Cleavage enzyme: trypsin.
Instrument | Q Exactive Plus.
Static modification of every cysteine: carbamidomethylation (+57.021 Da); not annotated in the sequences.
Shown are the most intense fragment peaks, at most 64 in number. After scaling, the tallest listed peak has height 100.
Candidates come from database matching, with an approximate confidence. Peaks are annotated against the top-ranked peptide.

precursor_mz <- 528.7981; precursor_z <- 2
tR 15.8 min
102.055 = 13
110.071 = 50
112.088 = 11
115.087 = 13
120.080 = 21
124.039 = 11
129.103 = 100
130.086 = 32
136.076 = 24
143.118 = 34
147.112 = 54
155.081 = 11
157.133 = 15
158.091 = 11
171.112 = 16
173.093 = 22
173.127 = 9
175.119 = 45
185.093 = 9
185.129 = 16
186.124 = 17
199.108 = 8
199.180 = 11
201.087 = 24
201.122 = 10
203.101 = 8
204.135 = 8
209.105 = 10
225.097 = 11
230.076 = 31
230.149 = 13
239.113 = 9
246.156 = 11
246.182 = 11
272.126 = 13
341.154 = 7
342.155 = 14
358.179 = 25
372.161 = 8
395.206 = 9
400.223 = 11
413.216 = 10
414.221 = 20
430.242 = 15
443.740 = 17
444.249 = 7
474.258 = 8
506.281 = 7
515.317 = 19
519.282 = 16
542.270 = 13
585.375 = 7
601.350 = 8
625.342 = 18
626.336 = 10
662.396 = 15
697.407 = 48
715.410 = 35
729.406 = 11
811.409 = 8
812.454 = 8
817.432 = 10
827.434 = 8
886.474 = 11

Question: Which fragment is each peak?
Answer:
129.103	y1-H2O
147.112	y1
110.071	imm(H)
143.118	a2
130.086	y1-NH3
120.080	imm(F)
515.317	y5
443.740	y8++
171.112	b2
542.270	b5
230.149	a3
246.182	y2
886.474	y8
400.223	y7++
395.206	b4
811.409	b8

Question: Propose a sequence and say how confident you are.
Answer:
* AVSHFPTAVK (near certain)

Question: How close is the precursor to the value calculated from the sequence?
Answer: The calculated m/z equals 528.7955; accordingly, the error equals +5.0 ppm.

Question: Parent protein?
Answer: Uncharacterized protein (C24_LOCUS1658, A0A5S9UQ30), residues 266 to 275; number of other genes with the same peptide: 3.

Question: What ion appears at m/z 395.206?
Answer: Identity of m/z 395.206: b4 - the first 4 residues (AVSH), charge 1+.

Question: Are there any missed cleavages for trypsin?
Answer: No.